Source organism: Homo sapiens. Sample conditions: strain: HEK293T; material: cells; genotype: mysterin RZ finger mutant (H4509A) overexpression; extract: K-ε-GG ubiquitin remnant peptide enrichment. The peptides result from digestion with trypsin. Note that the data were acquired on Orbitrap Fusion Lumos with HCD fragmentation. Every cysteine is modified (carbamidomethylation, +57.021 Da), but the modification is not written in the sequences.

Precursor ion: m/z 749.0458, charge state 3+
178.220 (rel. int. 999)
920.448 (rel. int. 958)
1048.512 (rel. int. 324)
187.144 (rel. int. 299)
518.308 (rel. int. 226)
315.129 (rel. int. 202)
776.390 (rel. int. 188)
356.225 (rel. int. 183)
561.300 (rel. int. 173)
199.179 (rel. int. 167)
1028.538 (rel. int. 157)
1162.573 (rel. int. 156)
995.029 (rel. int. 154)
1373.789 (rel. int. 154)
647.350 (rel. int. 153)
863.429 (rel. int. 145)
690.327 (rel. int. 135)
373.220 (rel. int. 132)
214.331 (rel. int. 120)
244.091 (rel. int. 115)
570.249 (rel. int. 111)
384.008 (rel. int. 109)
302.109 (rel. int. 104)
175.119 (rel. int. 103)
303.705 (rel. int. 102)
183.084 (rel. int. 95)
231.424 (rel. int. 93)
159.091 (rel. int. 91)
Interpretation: ENALK[+114.0429]IWDLQGSEEPVFR
Chance of being right: 99%
Modified residues: a diglycine remnant of ubiquitin on K5
Precursor mass error: -0.9 ppm
Cleavages seen: 9 of 17
Source protein: WD repeat-containing protein 74 (WDR74, Q6RFH5)
Residues whose order the peaks leave open: E1-N2, L4-L9, P15-F17
Peak labels:
- immonium W, 159.09
- y1, 175.12
- b2, 244.09
- b3, 315.13
- y4, 518.31
- y5, 647.35
- y6, 776.39
- y7, 863.43
- y8, 920.45
- y9, 1048.51